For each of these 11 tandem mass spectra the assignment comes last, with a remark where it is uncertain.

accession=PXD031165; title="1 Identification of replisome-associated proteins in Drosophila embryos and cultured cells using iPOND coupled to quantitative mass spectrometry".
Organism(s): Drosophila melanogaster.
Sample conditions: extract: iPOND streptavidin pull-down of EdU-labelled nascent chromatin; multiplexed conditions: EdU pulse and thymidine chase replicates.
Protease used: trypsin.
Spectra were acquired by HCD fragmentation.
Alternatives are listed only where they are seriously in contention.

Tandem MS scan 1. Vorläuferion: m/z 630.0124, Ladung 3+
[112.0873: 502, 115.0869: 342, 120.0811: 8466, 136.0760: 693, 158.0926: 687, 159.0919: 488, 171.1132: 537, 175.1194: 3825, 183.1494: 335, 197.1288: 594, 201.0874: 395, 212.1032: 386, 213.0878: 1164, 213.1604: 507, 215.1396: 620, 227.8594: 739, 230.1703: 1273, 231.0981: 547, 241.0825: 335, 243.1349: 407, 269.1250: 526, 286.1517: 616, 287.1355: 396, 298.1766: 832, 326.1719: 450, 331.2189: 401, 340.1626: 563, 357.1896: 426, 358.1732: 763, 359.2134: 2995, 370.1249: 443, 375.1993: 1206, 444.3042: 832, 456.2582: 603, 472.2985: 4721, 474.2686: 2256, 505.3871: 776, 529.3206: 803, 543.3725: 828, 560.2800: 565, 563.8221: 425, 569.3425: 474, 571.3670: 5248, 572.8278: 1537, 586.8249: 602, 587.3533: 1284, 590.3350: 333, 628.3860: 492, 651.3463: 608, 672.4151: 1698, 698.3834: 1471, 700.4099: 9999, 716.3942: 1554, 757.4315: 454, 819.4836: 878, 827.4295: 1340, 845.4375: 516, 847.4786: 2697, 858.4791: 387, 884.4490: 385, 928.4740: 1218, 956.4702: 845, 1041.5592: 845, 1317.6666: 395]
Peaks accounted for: 175.1194 y1; 375.1993 y3; 474.2686 y4; 587.3533 y5; 716.3942 y6; 845.4375 y7; 928.4740 y8; 1041.5592 y9; 1317.6666 y11; 359.2134 b1; 472.2985 b2; 571.3670 b3; 700.4099 b4; 847.4786 b5; 158.0926 y1-NH3; 286.1517 y2-H2O; 287.1355 y2-NH3; 357.1896 y3-H2O; 358.1732 y3-NH3; 456.2582 y4-H2O; 569.3425 y5-H2O; 698.3834 y6-H2O; 827.4295 y7-H2O; 331.2189 a1; 444.3042 a2; 543.3725 a3; 672.4151 a4; 819.4836 a5; 171.1132 int VA; 197.1288 int LT(-h2o); 201.0874 int AE; 213.0878 int T(-h2o)E; 213.1604 int LV; 215.1396 int EI-CO; 243.1349 int EI; 326.1719 int LT(-h2o)E; 112.0873 imm R-NH3; 120.0811 imm F; 230.1703 cleaved tag
Plausible peptides:
1) (tmt)-ELVEFLT(-h2o)EEIVAER (confidence 0.80)
2) (tmt)-ELVEFLTE(-h2o)EIVAER (confidence 0.10)
Localization is not certain.

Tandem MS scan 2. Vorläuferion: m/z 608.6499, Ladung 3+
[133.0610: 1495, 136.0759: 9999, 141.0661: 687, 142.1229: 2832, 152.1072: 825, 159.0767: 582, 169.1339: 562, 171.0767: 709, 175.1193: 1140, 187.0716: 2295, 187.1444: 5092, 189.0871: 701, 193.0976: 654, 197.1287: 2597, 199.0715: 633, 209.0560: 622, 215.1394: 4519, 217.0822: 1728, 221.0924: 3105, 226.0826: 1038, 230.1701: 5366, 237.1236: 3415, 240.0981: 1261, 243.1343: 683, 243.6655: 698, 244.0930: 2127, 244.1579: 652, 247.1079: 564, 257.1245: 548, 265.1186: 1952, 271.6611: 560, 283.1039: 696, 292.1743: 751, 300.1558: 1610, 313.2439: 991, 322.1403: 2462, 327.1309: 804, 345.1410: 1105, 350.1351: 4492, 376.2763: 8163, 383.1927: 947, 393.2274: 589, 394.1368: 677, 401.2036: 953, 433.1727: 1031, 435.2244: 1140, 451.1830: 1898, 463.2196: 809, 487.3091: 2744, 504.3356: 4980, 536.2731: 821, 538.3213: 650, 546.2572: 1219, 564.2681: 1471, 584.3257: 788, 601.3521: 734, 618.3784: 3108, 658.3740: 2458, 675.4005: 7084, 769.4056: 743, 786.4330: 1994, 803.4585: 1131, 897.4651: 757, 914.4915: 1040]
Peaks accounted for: 376.2763 y1; 504.3356 y2; 618.3784 y3; 675.4005 y4; 803.4585 y5; 215.1394 b2; 435.2244 b4; 564.2681 b5; 487.3091 y2-NH3; 244.1579 y2-NH3++; 601.3521 y3-NH3; 658.3740 y4-NH3; 786.4330 y5-NH3; 914.4915 y6-NH3; 197.1287 b2-H2O; 546.2572 b5-H2O; 187.1444 a2; 536.2731 a5; 159.0767 int GE-CO; 187.0716 int GE; 189.0871 int TD-CO; 193.0976 int YG-CO; 199.0715 int TD-H2O; 217.0822 int TD; 221.0924 int YG; 237.1236 int TY-CO; 243.1343 int EI; 244.0930 int DQ; 247.1079 int TY-H2O; 257.1245 int QQ; 265.1186 int TY; 300.1558 int GEI; 322.1403 int TYG; 327.1309 int TDQ-H2O; 345.1410 int TDQ; 350.1351 int YGE; 401.2036 int GEIT; 451.1830 int TYGE; 463.2196 int YGEI; 136.0759 imm Y; 230.1701 cleaved tag
Plausible peptides:
1) ITYGEITDQQGNQK(tmt) (confidence 0.99)

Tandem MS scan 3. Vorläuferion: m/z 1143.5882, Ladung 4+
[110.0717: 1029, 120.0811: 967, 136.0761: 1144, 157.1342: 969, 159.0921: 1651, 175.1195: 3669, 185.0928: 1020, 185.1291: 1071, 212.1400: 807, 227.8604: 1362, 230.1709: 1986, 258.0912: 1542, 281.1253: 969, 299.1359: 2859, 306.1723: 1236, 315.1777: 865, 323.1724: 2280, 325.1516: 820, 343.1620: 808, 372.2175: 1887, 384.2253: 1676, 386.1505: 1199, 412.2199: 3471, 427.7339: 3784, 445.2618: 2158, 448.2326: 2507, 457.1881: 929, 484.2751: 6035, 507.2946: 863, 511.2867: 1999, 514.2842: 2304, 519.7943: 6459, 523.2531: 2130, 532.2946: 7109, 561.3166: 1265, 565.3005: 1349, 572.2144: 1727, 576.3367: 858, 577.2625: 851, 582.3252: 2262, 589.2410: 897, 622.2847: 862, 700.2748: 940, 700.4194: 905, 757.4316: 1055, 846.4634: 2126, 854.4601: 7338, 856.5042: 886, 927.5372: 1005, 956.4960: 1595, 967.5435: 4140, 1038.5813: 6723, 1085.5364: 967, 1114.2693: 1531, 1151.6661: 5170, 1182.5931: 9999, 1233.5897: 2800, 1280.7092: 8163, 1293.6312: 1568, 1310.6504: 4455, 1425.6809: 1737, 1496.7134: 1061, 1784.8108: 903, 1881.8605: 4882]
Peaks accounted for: 175.1195 y1; 448.2326 y3; 561.3166 y4; 956.4960 y8; 1085.5364 y9; 1182.5931 y10; 1310.6504 y11; 1425.6809 y12; 1496.7134 y13; 1784.8108 y15; 1881.8605 y16; 445.2618 b2; 532.2946 b3; 854.4601 b6; 967.5435 b7; 1038.5813 b8; 1151.6661 b9; 1280.7092 b10; 1293.6312 y11-NH3; 514.2842 b3-H2O; 157.1342 int LA-CO; 185.0928 int SP; 185.1291 int LA; 258.0912 int PC(cam); 281.1253 int PSN-H2O; 299.1359 int PSN; 323.1724 int PPQ; 386.1505 int PC(cam)Q; 412.2199 int PSNL; 457.1881 int PC(cam)QA; 507.2946 int PPQLA; 511.2867 int PSNLV; 572.2144 int PC(cam)QAD; 582.3252 int PSNLVA; 622.2847 int PED(-h2o)GLQ; 700.2748 int PC(cam)QADQ; 159.0921 imm W; 230.1709 cleaved tag
Plausible peptides:
1) (tmt)-SQSPPQLAIEPSNLVAITGTTIELPC(cam)QADQPED(-h2o)GLQISWR (confidence 0.35)
2) other (confidence 0.65)

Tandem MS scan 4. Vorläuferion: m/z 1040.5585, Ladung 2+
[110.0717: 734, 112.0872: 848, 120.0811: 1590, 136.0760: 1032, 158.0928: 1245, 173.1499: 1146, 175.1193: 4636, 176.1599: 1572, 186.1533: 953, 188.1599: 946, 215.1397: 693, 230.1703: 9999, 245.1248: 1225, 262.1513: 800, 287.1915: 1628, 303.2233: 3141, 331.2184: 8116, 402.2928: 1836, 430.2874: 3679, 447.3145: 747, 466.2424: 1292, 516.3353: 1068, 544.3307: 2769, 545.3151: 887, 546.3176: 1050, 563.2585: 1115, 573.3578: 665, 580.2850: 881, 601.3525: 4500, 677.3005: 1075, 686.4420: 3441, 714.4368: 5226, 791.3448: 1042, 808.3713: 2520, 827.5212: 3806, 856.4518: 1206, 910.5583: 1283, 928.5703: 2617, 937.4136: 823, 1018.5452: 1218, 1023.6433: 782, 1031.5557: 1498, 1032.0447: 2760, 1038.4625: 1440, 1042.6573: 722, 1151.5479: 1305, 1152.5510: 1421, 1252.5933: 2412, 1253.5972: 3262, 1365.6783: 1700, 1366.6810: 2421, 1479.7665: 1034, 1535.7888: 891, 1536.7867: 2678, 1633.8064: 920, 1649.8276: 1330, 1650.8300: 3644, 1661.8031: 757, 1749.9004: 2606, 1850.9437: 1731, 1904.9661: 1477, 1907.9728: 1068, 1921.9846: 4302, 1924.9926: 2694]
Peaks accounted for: 175.1193 y1; 262.1513 y2; 466.2424 y4; 580.2850 y5; 808.3713 y7; 937.4136 y8; 1038.4625 y9; 1151.5479 y10; 1252.5933 y11; 1365.6783 y12; 1535.7888 y14; 1649.8276 y15; 331.2184 b1; 430.2874 b2; 544.3307 b3; 601.3525 b4; 714.4368 b5; 827.5212 b6; 928.5703 b7; 158.0928 y1-NH3; 245.1248 y2-NH3; 563.2585 y5-NH3; 677.3005 y6-NH3; 791.3448 y7-NH3; 910.5583 b7-H2O; 1023.6433 b8-H2O; 303.2233 a1; 402.2928 a2; 516.3353 a3; 573.3578 a4; 686.4420 a5; 215.1397 int LT; 112.0872 imm R-NH3; 120.0811 imm F; 230.1703 cleaved tag; 1152.5510 y10 isotope; 1253.5972 y11 isotope; 1366.6810 y12 isotope; 1536.7867 y14 isotope; 1650.8300 y15 isotope
Plausible peptides:
1) (tmt)-TVNGLLTITENNNGFSR as its M+1 isotope (confidence 0.99)

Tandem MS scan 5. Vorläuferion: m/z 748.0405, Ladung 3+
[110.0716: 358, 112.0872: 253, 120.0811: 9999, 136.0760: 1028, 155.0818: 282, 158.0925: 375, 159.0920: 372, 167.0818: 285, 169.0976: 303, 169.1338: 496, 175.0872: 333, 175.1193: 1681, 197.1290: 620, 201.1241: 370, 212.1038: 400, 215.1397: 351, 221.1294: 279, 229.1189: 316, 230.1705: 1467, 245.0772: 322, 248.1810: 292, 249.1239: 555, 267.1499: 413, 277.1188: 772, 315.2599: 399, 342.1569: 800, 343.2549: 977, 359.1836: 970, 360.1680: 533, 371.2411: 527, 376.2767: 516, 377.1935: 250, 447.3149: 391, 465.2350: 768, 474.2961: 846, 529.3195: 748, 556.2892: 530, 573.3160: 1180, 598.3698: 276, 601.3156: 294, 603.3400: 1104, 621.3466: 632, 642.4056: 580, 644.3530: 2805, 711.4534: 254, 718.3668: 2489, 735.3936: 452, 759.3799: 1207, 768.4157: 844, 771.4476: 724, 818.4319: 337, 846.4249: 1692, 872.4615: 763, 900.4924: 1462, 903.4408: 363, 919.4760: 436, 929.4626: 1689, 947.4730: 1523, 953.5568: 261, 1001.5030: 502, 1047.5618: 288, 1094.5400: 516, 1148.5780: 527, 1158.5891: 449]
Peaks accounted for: 175.1193 y1; 377.1935 y2; 573.3160 y4; 644.3530 y5; 759.3799 y6; 872.4615 y7; 1001.5030 y8; 1148.5780 y9; 343.2549 b1; 474.2961 b2; 603.3400 b3; 718.3668 b4; 846.4249 b5; 947.4730 b6; 1094.5400 b7; 158.0925 y1-NH3; 359.1836 y2-H2O; 360.1680 y2-NH3; 556.2892 y4-NH3; 929.4626 b6-H2O; 315.2599 a1; 818.4319 a5; 919.4760 a6; 169.0976 int AP; 169.1338 int PV-CO; 197.1290 int PV; 201.1241 int LD-CO; 221.1294 int TF-CO; 229.1189 int LD; 245.0772 int ED; 249.1239 int TF; 277.1188 int FE; 112.0872 imm R-NH3; 120.0811 imm F; 159.0920 imm W; 230.1705 cleaved tag
Plausible peptides:
1) (tmt)-IMEDQTFFELDAPVW(ox)R (confidence 0.75)
2) other (confidence 0.25)

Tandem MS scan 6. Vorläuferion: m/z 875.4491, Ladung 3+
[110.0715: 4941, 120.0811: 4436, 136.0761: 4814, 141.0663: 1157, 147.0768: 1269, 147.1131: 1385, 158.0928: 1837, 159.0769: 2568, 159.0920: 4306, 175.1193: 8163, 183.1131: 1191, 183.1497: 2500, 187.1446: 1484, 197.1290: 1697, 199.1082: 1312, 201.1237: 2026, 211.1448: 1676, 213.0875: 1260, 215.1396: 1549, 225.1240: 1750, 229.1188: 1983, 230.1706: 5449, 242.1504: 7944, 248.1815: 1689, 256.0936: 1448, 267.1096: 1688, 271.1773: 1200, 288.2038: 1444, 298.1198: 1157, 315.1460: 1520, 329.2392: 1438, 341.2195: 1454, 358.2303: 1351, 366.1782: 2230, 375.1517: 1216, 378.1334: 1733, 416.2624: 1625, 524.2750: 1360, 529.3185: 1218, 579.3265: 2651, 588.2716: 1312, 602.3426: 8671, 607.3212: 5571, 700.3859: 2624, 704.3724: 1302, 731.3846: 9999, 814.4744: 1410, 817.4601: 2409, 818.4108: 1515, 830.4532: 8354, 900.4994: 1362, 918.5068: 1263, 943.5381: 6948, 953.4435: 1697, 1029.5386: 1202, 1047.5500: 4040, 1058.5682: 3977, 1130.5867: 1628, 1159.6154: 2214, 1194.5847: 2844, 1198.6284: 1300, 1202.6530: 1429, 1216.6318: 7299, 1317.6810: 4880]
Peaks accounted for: 175.1193 y1; 288.2038 y2; 416.2624 y3; 602.3426 y4; 731.3846 y5; 830.4532 y6; 943.5381 y7; 1058.5682 y8; 1159.6154 y9; 1216.6318 y10; 1317.6810 y11; 242.1504 b2; 341.2195 b3; 607.3212 b5; 704.3724 b6; 817.4601 b7; 918.5068 b8; 1047.5500 b9; 524.2750 b9++; 1194.5847 b10; 158.0928 y1-NH3; 271.1773 y2-NH3; 1198.6284 y10-H2O; 225.1240 b2-NH3; 900.4994 b8-H2O; 1029.5386 b9-H2O; 1130.5867 b10-CH4SO; 579.3265 a5; 141.0663 int TG-H2O; 159.0769 int TG; 183.1497 int PI-CO; 187.1446 int IT-CO; 197.1290 int IT-H2O; 201.1237 int VE-CO; 211.1448 int PI; 215.1396 int IT; 229.1188 int VE; 267.1096 int EH; 315.1460 int WQ; 366.1782 int VEH; 375.1517 int TGTD; 378.1334 int TEM(ox); 588.2716 int PITEM(ox); 110.0715 imm H; 159.0920 imm W
Plausible peptides:
1) LQVEHPITEM(ox)ITGTDLVEWQIR (confidence 0.99)

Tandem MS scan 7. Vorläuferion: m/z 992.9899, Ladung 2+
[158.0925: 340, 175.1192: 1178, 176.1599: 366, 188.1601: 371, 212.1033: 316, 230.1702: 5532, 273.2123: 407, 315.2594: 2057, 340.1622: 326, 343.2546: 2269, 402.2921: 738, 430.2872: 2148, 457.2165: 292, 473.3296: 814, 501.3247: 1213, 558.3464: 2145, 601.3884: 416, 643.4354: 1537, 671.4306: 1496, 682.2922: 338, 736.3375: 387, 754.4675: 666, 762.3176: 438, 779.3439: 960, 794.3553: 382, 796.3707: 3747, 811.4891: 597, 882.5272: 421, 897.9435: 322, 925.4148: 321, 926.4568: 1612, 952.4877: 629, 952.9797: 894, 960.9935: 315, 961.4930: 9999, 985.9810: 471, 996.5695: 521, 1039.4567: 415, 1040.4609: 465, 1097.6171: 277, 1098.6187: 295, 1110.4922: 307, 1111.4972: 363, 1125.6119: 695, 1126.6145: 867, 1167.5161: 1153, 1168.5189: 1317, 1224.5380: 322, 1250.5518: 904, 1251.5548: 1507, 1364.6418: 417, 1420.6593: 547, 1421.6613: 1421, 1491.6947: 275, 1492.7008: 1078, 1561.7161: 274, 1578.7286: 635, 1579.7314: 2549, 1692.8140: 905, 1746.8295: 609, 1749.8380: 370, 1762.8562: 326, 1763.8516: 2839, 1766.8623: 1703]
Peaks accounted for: 175.1192 y1; 457.2165 y4; 796.3707 y7; 925.4148 y8; 1039.4567 y9; 1110.4922 y10; 1167.5161 y11; 343.2546 b1; 430.2872 b2; 501.3247 b3; 558.3464 b4; 671.4306 b5; 158.0925 y1-NH3; 682.2922 y6-NH3; 779.3439 y7-NH3; 1250.5518 y12-CH4SO; 1420.6593 y14-CH4SO; 1491.6947 y15-CH4SO; 1578.7286 y16-CH4SO; 754.4675 b6-CH4SO; 811.4891 b7-CH4SO; 882.5272 b8-CH4SO; 996.5695 b9-CH4SO; 1125.6119 b10-CH4SO; 315.2594 a1; 402.2921 a2; 473.3296 a3; 643.4354 a5; 960.9935 precursor-CH4SO++; 340.1622 int PNQ; 230.1702 cleaved tag; 1040.4609 y9 isotope; 1111.4972 y10 isotope; 1126.6145 b10-CH4SO isotope; 1168.5189 y11 isotope
Plausible peptides:
1) (tmt)-LSAGLM(ox)GANEPNQD(-h2o)GQR (confidence 0.85)
2) other (confidence 0.15)

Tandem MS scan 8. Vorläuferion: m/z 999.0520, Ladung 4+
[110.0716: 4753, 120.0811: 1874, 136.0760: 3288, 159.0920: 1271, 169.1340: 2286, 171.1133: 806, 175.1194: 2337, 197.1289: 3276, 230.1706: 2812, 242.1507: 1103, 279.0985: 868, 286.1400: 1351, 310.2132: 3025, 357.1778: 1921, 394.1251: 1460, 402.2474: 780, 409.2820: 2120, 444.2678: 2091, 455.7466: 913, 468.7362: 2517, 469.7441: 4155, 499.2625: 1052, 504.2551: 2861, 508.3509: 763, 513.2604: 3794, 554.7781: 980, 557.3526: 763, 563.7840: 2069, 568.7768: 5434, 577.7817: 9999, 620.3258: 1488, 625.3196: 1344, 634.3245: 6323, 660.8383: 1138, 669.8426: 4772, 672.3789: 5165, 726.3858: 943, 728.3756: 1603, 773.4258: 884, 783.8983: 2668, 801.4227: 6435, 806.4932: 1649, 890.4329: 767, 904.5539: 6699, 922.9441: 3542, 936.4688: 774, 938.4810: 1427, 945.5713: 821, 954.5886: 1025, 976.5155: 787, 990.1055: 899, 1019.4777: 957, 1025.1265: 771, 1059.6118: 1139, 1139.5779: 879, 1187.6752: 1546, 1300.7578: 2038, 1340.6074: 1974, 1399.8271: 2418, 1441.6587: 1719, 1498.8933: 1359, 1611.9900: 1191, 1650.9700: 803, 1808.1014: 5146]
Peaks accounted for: 175.1194 y1; 402.2474 y3; 945.5713 y6; 1059.6118 y7; 1187.6752 y8; 1300.7578 y9; 1399.8271 y10; 1498.8933 y11; 1611.9900 y12; 806.4932 y12++; 1808.1014 y14; 904.5539 y14++; 1025.1265 y17++; 444.2678 b2; 557.3526 b3; 672.3789 b4; 801.4227 b5; 938.4810 b6; 469.7441 b6++; 513.2604 b7++; 577.7817 b8++; 634.3245 b9++; 669.8426 b10++; 726.3858 b11++; 783.8983 b12++; 922.9441 b14++; 504.2551 b7-H2O++; 568.7768 b8-H2O++; 625.3196 b9-H2O++; 660.8383 b10-H2O++; 773.4258 a5; 169.1340 int VP-CO; 171.1133 int VA; 197.1289 int VP; 242.1507 int LQ; 279.0985 int DY; 286.1400 int DVA; 310.2132 int PVL; 357.1778 int EVQ; 394.1251 int DYD; 409.2820 int VPVL; 508.3509 int PVLVV; 110.0716 imm H; 136.0760 imm Y; 230.1706 cleaved tag
Plausible peptides:
1) (tmt)-VDIDEHSELALDYDVAAVPVLVVLQNGK(tmt)EVQR as its M+1 isotope (confidence 0.99)

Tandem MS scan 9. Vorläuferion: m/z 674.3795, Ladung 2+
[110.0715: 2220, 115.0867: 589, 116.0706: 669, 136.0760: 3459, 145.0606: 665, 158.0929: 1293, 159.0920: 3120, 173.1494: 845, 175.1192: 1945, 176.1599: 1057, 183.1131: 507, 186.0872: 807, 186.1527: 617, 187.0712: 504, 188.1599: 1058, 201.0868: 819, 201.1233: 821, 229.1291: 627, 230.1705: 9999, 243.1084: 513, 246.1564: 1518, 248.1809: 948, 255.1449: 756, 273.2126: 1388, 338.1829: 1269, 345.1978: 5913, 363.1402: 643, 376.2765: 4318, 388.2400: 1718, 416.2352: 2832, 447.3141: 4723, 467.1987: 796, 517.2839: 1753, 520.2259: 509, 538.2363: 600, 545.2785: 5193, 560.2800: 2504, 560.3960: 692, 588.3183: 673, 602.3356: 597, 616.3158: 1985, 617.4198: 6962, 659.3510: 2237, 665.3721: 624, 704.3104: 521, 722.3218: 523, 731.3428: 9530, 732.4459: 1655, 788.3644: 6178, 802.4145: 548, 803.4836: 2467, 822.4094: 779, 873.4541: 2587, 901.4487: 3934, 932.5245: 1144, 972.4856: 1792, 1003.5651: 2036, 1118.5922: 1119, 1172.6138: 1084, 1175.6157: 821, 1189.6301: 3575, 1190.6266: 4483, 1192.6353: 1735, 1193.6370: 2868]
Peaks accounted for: 376.2765 y1; 447.3141 y2; 560.3960 y3; 617.4198 y4; 732.4459 y5; 803.4836 y6; 932.5245 y7; 1003.5651 y8; 345.1978 b1; 416.2352 b2; 545.2785 b3; 616.3158 b4; 731.3428 b5; 788.3644 b6; 901.4487 b7; 972.4856 b8; 388.2400 a2; 517.2839 a3; 588.3183 a4; 873.4541 a7; 665.3721 precursor-H2O++; 187.0712 int AN(deam); 201.0868 int AE; 230.1705 cleaved tag
Plausible peptides:
1) (tmt)-DAEAN(deam)GIAK(tmt) (confidence 0.99)

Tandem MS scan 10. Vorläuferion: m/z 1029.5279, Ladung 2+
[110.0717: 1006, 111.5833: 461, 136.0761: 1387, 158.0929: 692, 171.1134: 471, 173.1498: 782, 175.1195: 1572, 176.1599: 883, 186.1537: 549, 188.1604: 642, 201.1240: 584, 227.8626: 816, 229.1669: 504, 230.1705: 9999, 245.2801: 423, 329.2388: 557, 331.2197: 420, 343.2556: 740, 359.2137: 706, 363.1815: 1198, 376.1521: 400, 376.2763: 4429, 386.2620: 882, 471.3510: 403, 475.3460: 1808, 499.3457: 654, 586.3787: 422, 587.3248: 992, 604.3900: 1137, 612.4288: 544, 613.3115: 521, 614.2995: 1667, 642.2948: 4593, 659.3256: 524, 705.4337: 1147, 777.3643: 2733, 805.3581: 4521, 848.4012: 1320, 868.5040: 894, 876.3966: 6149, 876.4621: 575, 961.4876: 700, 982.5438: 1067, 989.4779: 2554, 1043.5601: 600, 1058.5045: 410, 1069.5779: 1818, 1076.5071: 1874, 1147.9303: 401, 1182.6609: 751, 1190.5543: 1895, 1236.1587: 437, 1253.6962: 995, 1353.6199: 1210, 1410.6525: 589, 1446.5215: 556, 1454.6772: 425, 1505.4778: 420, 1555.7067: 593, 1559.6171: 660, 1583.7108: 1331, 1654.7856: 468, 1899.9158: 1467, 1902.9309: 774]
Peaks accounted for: 376.2763 y1; 475.3460 y2; 604.3900 y3; 705.4337 y4; 868.5040 y5; 982.5438 y6; 1069.5779 y7; 1182.6609 y8; 1253.6962 y9; 359.2137 b1; 642.2948 b4; 805.3581 b5; 876.3966 b6; 989.4779 b7; 1076.5071 b8; 1190.5543 b9; 1353.6199 b10; 1454.6772 b11; 1583.7108 b12; 586.3787 y3-H2O; 1058.5045 b8-H2O; 331.2197 a1; 614.2995 a4; 777.3643 a5; 848.4012 a6; 961.4876 a7; 1555.7067 a12; 201.1240 int LS; 136.0761 imm Y; 230.1705 cleaved tag
Plausible peptides:
1) (tmt)-EN(-nh3)GEYALSNYTEVK(tmt) (confidence 0.70)
2) other (confidence 0.30)

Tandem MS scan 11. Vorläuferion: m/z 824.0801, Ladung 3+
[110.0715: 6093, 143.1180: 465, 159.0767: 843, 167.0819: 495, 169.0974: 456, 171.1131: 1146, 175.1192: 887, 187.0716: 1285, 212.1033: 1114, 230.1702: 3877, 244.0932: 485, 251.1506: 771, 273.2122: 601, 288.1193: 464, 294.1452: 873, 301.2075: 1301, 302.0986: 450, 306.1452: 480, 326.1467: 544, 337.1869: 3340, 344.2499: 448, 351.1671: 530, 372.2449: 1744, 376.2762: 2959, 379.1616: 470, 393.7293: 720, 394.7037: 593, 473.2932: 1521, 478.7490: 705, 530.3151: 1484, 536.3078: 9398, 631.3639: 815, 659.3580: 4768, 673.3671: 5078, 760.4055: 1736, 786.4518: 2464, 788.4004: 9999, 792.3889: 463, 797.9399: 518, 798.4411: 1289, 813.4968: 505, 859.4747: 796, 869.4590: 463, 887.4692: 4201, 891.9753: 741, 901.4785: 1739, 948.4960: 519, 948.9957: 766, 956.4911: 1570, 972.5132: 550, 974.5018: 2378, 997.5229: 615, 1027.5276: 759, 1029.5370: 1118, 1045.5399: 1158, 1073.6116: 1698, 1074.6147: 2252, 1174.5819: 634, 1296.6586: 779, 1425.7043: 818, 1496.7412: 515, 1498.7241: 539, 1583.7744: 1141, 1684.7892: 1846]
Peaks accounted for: 376.2762 y1; 536.3078 y2; 673.3671 y3; 337.1869 y3++; 786.4518 y4; 393.7293 y4++; 901.4785 y5; 972.5132 y6; 1029.5370 y7; 1296.6586 y10; 1425.7043 y11; 1496.7412 y12; 1583.7744 y13; 792.3889 y13++; 301.2075 b1; 372.2449 b2; 473.2932 b3; 530.3151 b4; 659.3580 b5; 788.4004 b6; 887.4692 b7; 974.5018 b8; 1045.5399 b9; 1174.5819 b10; 1498.7241 b14; 1684.7892 b16; 869.4590 b7-H2O; 956.4911 b8-H2O; 1027.5276 b9-H2O; 273.2122 a1; 344.2499 a2; 631.3639 a5; 760.4055 a6; 859.4747 a7; 143.1180 int LG-CO; 159.0767 int TG; 171.1131 int LG; 187.0716 int GE; 244.0932 int GAD; 251.1506 int LH; 288.1193 int TGE; 110.0715 imm H; 230.1702 cleaved tag
Plausible peptides:
1) (tmt)-AATGEEVSAED(-h2o)LGGADLHC(cam)K(tmt) (confidence 0.85)
2) other (confidence 0.15)